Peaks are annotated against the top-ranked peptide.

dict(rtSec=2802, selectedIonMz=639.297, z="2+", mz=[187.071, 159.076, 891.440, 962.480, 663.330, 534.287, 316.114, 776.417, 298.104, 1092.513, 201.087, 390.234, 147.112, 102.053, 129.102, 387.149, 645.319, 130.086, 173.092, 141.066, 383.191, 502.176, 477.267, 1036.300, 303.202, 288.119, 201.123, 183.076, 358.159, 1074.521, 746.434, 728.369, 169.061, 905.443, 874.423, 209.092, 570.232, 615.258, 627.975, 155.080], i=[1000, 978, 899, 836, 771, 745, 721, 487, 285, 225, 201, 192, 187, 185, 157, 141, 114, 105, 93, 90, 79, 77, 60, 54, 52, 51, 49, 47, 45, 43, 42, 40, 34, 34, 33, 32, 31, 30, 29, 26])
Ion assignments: imm. E 102.053, y1-H2O 129.102, y1-NH3 130.086, y1 147.112, a2 159.076, b2-H2O 169.061, internal AE-CO 173.092, internal AE-H2O 183.076, b2 187.071, internal AE 201.087, a3 288.119, b3-H2O 298.104, y3 303.202, b3 316.114, internal DLE 358.159, b4 387.149, y4 390.234, y5 477.267, b5 502.176, y6 534.287, b6 615.258, y7-H2O 645.319, y7 663.330, y8 776.417, y9-NH3 874.423, y9 891.440, y10 962.480
Ranked matches:
1. DAEADLEGSSGVK: 99%
PTMs: none; Calculated monoisotopic mass: 1276.5783 Da; Explained intensity: 92%; Backbone bonds with an ion: 10 of 12; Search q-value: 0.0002

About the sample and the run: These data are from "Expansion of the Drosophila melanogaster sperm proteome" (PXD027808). The sample material stems from Drosophila melanogaster. Experimental condition: strain: w1118; material: sperm from seminal vesicles; time: 7 days old; medium: cornmeal medium. For digestion, trypsin was used. Recorded on Q Exactive.